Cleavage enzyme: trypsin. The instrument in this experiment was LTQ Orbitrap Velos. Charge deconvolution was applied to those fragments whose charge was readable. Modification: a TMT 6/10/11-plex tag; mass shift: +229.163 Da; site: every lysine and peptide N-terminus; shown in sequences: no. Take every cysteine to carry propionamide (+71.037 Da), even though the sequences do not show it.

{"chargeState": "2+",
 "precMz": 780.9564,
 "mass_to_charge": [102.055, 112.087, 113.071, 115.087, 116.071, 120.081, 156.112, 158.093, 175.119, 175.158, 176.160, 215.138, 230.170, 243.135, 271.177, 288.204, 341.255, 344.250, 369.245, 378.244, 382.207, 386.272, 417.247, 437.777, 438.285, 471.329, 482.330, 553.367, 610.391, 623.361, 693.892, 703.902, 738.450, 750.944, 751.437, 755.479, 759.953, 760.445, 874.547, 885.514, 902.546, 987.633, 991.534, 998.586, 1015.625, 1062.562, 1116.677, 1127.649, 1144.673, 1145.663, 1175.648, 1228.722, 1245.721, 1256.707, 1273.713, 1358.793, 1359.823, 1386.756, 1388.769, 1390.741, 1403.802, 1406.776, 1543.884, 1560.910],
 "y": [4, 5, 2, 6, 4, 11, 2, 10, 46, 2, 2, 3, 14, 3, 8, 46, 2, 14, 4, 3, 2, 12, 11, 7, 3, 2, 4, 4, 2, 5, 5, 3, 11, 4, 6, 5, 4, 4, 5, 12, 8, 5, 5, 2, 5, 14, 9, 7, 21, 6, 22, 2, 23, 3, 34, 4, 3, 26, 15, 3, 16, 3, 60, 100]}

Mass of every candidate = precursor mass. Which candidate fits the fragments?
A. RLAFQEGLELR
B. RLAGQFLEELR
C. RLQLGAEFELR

B, that is, RLAGQFLEELR.

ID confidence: secure
Explained peaks:
102.055  E immonium
112.087  R-NH3 immonium
120.081  F immonium
158.093  y1-NH3
175.119  y1
215.138  internal LE-CO
230.170  cleaved tag
243.135  internal LE
271.177  y2-NH3
288.204  y2
378.244  b5++
386.272  b1
417.247  y3
482.330  b2-NH3
553.367  b3-NH3
610.391  b4-NH3
738.450  b5-NH3
755.479  b5
874.547  a6
885.514  b6-NH3
902.546  b6
987.633  a7
991.534  y8
1015.625  b7
1062.562  y9
1116.677  a8
1127.649  b8-NH3
1144.673  b8
1175.648  y10
1245.721  a9
1273.713  b9
1560.910  parent